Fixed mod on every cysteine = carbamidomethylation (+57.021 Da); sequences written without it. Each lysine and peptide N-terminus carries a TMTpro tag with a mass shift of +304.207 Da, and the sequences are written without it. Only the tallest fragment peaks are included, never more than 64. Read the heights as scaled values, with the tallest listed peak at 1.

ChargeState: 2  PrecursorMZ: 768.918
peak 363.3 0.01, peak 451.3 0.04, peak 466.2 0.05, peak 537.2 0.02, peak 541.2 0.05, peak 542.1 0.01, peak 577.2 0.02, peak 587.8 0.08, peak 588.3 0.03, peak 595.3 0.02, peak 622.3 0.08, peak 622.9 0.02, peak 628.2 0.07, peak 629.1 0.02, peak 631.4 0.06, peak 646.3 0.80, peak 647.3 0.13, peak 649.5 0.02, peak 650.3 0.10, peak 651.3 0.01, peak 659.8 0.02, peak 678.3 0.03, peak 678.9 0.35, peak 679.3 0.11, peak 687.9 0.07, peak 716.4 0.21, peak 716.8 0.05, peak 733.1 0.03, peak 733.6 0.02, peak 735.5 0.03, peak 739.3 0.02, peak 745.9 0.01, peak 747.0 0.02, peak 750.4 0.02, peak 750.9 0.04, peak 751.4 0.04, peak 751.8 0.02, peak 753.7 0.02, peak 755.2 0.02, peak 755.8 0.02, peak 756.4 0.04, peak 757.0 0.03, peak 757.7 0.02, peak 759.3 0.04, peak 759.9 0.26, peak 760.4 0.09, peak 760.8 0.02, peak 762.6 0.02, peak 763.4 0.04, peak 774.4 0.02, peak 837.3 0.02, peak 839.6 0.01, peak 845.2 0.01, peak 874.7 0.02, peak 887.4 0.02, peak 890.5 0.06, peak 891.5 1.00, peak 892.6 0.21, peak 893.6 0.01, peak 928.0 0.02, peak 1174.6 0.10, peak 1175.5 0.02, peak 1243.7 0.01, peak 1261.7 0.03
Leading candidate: TMLLQPGESLGS
P(correct): 0.99
Chemical formula: C60[13C]7H114N14[15N]2O22S
Monoisotopic mass: 1535.8190 Da
Cleavages seen: 6 of 11
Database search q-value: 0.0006
Precursor neutral mass: 1535.821 Da
Termini: one end was not made by the enzyme
Order not shown by the fragments: T1-M2, P6-E8, L10-S12
Ion assignments:
peak 363.3 0.01 (unknown), peak 451.3 0.04 (unknown), peak 466.2 0.05 (unknown), peak 537.2 0.02 (b2+), peak 541.2 0.05 (unknown), peak 542.1 0.01 (unknown), peak 577.2 0.02 (unknown), peak 587.8 0.08 (unknown), peak 588.3 0.03 (unknown), peak 595.3 0.02 (unknown), peak 622.3 0.08 (a3+), peak 622.9 0.02 (unknown), peak 628.2 0.07 (y7-H2O+), peak 629.1 0.02 (y7-H2O+ iso1), peak 631.4 0.06 (unknown), peak 646.3 0.80 (y7+), peak 647.3 0.13 (y7+ iso1), peak 649.5 0.02 (unknown), peak 650.3 0.10 (b3+), peak 651.3 0.01 (b3+ iso1), peak 659.8 0.02 (unknown), peak 678.3 0.03 (unknown), peak 678.9 0.35 (unknown), peak 679.3 0.11 (unknown), peak 687.9 0.07 (unknown), peak 716.4 0.21 (unknown), peak 716.8 0.05 (unknown), peak 733.1 0.03 (unknown), peak 733.6 0.02 (unknown), peak 735.5 0.03 (a4+), peak 739.3 0.02 (unknown), peak 745.9 0.01 (unknown), peak 747.0 0.02 (unknown), peak 750.4 0.02 (unknown), peak 750.9 0.04 (unknown), peak 751.4 0.04 (unknown), peak 751.8 0.02 (unknown), peak 753.7 0.02 (unknown), peak 755.2 0.02 (unknown), peak 755.8 0.02 (unknown), peak 756.4 0.04 (y8-H2O+), peak 757.0 0.03 (unknown), peak 757.7 0.02 (unknown), peak 759.3 0.04 (unknown), peak 759.9 0.26 (precursor-H2O++), peak 760.4 0.09 (unknown), peak 760.8 0.02 (unknown), peak 762.6 0.02 (unknown), peak 763.4 0.04 (b4+), peak 774.4 0.02 (unknown), peak 837.3 0.02 (unknown), peak 839.6 0.01 (unknown), peak 845.2 0.01 (unknown), peak 874.7 0.02 (unknown), peak 887.4 0.02 (unknown), peak 890.5 0.06 (unknown), peak 891.5 1.00 (b5+), peak 892.6 0.21 (b5+ iso1), peak 893.6 0.01 (unknown), peak 928.0 0.02 (unknown), peak 1174.6 0.10 (b8+), peak 1175.5 0.02 (b8+ iso1), peak 1243.7 0.01 (unknown), peak 1261.7 0.03 (b9+)

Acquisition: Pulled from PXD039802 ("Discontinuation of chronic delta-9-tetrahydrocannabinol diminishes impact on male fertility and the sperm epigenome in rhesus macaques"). The origin of the sample is Macaca mulatta. Sample conditions: run type: fraction series; material: seminal fluid; mixed conditions: pre-THC, moderate THC, heavy THC and post-discontinuation samples plus pooled reference. Proteins were subjected to digestion with trypsin. The measurements were made on Orbitrap Fusion. MS2 resolution: low (0.5 m/z tolerance).